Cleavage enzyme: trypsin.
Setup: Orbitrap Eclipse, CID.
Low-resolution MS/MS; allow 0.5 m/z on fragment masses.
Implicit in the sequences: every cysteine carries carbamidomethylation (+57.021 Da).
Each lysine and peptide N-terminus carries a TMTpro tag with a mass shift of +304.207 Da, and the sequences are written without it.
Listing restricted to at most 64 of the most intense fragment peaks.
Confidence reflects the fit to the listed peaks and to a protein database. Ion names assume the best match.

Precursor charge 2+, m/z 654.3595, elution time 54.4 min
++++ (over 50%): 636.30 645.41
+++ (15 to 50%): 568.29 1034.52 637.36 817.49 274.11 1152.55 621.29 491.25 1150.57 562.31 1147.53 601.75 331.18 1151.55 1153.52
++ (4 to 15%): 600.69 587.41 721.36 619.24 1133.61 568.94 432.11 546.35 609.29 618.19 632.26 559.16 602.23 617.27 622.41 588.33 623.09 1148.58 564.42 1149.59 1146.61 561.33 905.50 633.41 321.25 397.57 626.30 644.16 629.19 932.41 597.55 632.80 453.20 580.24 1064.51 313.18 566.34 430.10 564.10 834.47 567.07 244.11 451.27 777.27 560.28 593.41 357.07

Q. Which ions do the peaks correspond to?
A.
274.11  y2
491.25  b2
564.42  a3
587.41  y5
645.41  parent-H2O^2
721.36  b4
817.49  y7
834.47  b5
905.50  b6
932.41  y8
1034.52  b7
1133.61  b8

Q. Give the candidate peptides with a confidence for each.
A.
* ADTELAEVR, very strong